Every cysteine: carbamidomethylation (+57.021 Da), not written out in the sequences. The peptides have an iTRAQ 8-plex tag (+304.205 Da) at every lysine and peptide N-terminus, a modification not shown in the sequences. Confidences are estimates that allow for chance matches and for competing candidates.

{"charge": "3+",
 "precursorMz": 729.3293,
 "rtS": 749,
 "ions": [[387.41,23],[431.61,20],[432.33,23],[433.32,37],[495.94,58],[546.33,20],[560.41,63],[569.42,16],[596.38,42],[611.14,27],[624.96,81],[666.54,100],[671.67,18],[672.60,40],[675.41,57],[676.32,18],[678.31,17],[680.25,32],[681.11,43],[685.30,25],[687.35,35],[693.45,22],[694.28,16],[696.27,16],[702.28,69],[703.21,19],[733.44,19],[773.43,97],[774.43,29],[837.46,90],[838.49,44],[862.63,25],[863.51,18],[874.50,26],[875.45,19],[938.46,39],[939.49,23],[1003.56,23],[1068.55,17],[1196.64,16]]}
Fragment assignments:
ion	m/z
y7	837.46
y8	938.46
y10	1196.64
b1	433.32
b2	596.38
b3	733.44
b5^2	495.94
b6^2	560.41
b7^2	624.96
b8^2	675.41
b8-H2O^2	666.54
y7 M+1	838.49
y8 M+1	939.49
Shortlist:
* QYHEQEETPEM[+15.9949]M[+15.9949]AAR: 0.99
Modifications: oxidation on M11 and oxidation on M12
Mass error: -2.8 ppm
Intensity explained: 47%
Bond coverage: 7 of 14
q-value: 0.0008
Protein: Epidermal growth factor receptor kinase substrate 8 (Eps8, F1M3L7)
Position in protein: 251-265

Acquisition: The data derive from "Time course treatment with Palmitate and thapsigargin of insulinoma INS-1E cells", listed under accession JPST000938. The sample was sourced from Rattus rattus. Digestion was done with trypsin. Peptides were fragmented with CID and the spectra were recorded on LTQ Orbitrap Velos. MS2 resolution: low (0.5 m/z tolerance).